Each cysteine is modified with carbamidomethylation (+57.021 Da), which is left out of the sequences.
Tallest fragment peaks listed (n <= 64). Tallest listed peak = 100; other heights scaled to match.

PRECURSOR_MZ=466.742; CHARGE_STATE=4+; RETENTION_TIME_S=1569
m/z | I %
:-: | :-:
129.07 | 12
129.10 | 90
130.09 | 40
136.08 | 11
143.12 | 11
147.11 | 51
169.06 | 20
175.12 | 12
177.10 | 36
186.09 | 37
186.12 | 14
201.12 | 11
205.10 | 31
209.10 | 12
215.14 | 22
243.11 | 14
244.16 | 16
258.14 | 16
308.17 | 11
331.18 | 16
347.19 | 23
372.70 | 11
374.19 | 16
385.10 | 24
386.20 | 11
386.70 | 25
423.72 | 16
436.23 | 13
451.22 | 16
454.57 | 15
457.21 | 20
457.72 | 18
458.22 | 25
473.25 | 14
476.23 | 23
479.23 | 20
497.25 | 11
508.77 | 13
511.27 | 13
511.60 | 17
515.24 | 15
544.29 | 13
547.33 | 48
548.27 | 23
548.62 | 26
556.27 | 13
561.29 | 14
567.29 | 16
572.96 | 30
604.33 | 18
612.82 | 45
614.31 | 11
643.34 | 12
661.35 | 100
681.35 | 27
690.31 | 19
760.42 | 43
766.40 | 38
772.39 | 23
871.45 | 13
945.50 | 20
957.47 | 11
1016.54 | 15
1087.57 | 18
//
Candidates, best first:
- FGQGIHHAAGQVGKEAEK (prob. 99%)
Chemical formula: C81H126N26O25; Calculated mass: 1862.9387 Da; Share of listed intensity explained: 64%; Bond coverage: 14 of 17; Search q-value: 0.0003; Source protein: Suprabasin (SBSN, Q6UWP8); Organism: Homo sapiens; Order taken from the database: G4-I5, G10-Q11, A16-E17
Marked peaks:
- 147.11: y1
- 347.19: y3
- 476.23: y4
- 604.33: y5
- 661.35: y6
- 331.18: y6^2
- 760.42: y7
- 945.50: y9
- 473.25: y9^2
- 1016.54: y10
- 508.77: y10^2
- 1087.57: y11
- 544.29: y11^2
- 612.82: y12^2
- 681.35: y13^2
- 454.57: y13^3
- 766.40: y15^2
- 511.27: y15^3
- 572.96: y17^3
- 205.10: b2
- 129.10: y1-18
- 130.09: y1-17
- 258.14: y2-18
- 643.34: y6-18
- 871.45: y8-17
- 436.23: y8-17^2
- 177.10: a2
- 129.07: int AG
- 186.09: int GQ
- 186.12: int GK
- 209.10: int HA
- 243.11: int GQG
- 308.17: int GIH
- 386.20: int GKEA
- 511.60: y15^3+i

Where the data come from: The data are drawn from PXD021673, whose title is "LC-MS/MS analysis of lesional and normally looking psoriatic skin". The biological source of the sample is Homo sapiens. Conditions of this sample: material: healthy skin; clinical group: healthy volunteer. The proteins were cleaved with trypsin. Precursors were fragmented using HCD; instrument: Q Exactive.